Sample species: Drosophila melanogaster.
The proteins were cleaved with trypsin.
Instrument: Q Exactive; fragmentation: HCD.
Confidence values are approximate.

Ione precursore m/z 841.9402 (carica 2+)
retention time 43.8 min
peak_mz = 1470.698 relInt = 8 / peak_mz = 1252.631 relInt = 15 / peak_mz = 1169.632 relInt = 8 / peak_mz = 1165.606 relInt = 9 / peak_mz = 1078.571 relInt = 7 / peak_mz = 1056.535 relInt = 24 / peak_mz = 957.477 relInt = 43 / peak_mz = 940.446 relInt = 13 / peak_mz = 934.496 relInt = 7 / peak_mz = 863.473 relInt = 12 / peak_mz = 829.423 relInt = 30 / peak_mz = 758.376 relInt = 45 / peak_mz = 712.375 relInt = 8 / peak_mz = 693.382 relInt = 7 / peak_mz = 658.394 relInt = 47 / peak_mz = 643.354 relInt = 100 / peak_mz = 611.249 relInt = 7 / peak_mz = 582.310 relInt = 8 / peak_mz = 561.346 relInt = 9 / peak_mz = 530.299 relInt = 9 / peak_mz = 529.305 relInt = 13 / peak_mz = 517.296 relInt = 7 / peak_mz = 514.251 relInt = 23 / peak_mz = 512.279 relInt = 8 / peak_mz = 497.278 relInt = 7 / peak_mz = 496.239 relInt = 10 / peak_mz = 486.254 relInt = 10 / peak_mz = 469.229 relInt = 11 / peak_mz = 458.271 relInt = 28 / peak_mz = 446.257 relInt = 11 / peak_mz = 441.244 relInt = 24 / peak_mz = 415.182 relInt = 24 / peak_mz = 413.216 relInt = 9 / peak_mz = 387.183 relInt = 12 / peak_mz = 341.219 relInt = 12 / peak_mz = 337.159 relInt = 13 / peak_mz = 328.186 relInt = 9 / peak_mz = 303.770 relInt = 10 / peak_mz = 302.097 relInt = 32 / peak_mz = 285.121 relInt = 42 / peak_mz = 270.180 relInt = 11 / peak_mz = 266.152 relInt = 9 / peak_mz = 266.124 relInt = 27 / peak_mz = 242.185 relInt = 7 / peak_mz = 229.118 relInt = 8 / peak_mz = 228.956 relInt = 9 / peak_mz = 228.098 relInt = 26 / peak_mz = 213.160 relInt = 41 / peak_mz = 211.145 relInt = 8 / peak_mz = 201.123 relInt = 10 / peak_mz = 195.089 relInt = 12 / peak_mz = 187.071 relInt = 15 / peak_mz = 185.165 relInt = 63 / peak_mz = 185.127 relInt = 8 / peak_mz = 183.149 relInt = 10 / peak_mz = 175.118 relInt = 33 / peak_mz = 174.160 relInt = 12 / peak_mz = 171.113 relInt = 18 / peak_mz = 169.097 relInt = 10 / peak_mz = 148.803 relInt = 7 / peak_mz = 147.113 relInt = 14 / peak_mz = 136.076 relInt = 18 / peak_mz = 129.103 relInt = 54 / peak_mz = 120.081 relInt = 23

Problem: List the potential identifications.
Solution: VIGEDLVQAN(+0.98)NAPSVR
ID confidence: probable
Lower-ranked matches: VIGEDLVQANN(+0.98)APSVR (unlikely)
The doubt is over which residue is modified.

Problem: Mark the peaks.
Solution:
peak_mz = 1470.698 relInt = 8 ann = y14+ / peak_mz = 1252.631 relInt = 15 ann = ? / peak_mz = 1169.632 relInt = 8 ann = y11+ / peak_mz = 1165.606 relInt = 9 ann = ? / peak_mz = 1078.571 relInt = 7 ann = ? / peak_mz = 1056.535 relInt = 24 ann = y10+ / peak_mz = 957.477 relInt = 43 ann = y9+ / peak_mz = 940.446 relInt = 13 ann = y9-NH3+ / peak_mz = 934.496 relInt = 7 ann = ? / peak_mz = 863.473 relInt = 12 ann = ? / peak_mz = 829.423 relInt = 30 ann = y8+ / peak_mz = 758.376 relInt = 45 ann = y7+ / peak_mz = 712.375 relInt = 8 ann = ? / peak_mz = 693.382 relInt = 7 ann = ? / peak_mz = 658.394 relInt = 47 ann = ? / peak_mz = 643.354 relInt = 100 ann = y6+ / peak_mz = 611.249 relInt = 7 ann = ? / peak_mz = 582.310 relInt = 8 ann = ? / peak_mz = 561.346 relInt = 9 ann = ? / peak_mz = 530.299 relInt = 9 ann = ? / peak_mz = 529.305 relInt = 13 ann = y5+ / peak_mz = 517.296 relInt = 7 ann = ? / peak_mz = 514.251 relInt = 23 ann = b5+ / peak_mz = 512.279 relInt = 8 ann = y5-NH3+ / peak_mz = 497.278 relInt = 7 ann = ? / peak_mz = 496.239 relInt = 10 ann = b5-H2O+ / peak_mz = 486.254 relInt = 10 ann = a5+ / peak_mz = 469.229 relInt = 11 ann = ? / peak_mz = 458.271 relInt = 28 ann = y4+ / peak_mz = 446.257 relInt = 11 ann = ? / peak_mz = 441.244 relInt = 24 ann = y4-NH3+ / peak_mz = 415.182 relInt = 24 ann = IGED internal / peak_mz = 413.216 relInt = 9 ann = ? / peak_mz = 387.183 relInt = 12 ann = ? / peak_mz = 341.219 relInt = 12 ann = LVQ internal / peak_mz = 337.159 relInt = 13 ann = ? / peak_mz = 328.186 relInt = 9 ann = DLV internal / peak_mz = 303.770 relInt = 10 ann = ? / peak_mz = 302.097 relInt = 32 ann = GED internal / peak_mz = 285.121 relInt = 42 ann = ? / peak_mz = 270.180 relInt = 11 ann = b3+ / peak_mz = 266.152 relInt = 9 ann = ? / peak_mz = 266.124 relInt = 27 ann = ? / peak_mz = 242.185 relInt = 7 ann = a3+ / peak_mz = 229.118 relInt = 8 ann = DL internal / peak_mz = 228.956 relInt = 9 ann = ? / peak_mz = 228.098 relInt = 26 ann = ? / peak_mz = 213.160 relInt = 41 ann = b2+ / peak_mz = 211.145 relInt = 8 ann = ? / peak_mz = 201.123 relInt = 10 ann = DL-CO internal / peak_mz = 195.089 relInt = 12 ann = ? / peak_mz = 187.071 relInt = 15 ann = GE internal / peak_mz = 185.165 relInt = 63 ann = a2+ / peak_mz = 185.127 relInt = 8 ann = ? / peak_mz = 183.149 relInt = 10 ann = ? / peak_mz = 175.118 relInt = 33 ann = y1+ / peak_mz = 174.160 relInt = 12 ann = ? / peak_mz = 171.113 relInt = 18 ann = IG internal / peak_mz = 169.097 relInt = 10 ann = AP internal / peak_mz = 148.803 relInt = 7 ann = ? / peak_mz = 147.113 relInt = 14 ann = ? / peak_mz = 136.076 relInt = 18 ann = ? / peak_mz = 129.103 relInt = 54 ann = ? / peak_mz = 120.081 relInt = 23 ann = ?

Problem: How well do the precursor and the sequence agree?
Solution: Since the calculated m/z is 841.9390, the error works out to +1.4 ppm.

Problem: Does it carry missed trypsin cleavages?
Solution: It has none.

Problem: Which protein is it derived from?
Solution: Dipeptidase B, isoform A (Dip-B, Q9VFQ9), residues 431 to 446.